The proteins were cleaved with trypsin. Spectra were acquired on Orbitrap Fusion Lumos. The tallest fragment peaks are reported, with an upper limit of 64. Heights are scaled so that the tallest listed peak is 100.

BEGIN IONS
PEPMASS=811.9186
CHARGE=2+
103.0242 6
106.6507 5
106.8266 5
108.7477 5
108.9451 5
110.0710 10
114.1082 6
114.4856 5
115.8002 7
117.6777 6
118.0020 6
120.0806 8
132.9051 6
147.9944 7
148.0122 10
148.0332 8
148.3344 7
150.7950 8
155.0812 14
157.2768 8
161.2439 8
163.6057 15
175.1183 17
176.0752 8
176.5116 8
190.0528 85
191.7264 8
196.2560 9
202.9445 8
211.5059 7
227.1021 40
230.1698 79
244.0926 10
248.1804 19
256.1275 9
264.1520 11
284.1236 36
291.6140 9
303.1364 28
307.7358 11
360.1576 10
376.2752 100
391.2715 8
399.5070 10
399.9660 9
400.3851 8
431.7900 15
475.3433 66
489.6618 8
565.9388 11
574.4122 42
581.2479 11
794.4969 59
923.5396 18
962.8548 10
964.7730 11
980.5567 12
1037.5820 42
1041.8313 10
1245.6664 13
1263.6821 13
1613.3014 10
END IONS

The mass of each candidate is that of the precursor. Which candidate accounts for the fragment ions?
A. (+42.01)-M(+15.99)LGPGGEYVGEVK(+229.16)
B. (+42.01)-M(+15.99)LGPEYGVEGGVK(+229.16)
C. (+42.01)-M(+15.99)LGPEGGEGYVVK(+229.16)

(C)

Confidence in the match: secure, 99%
Peak labels: y_1 376.2752, y_2 475.3433, y_3 574.4122, y_5 794.4969, y_6 923.5396, y_7 980.5567, y_8 1037.5820, y_10 1263.6821, b_1 190.0528, b_2 303.1364, b_3 360.1576, y_10-H2O 1245.6664, GP internal 155.0812, PE internal 227.1021, EGG internal 244.0926, GPE internal 284.1236, cleaved tag 230.1698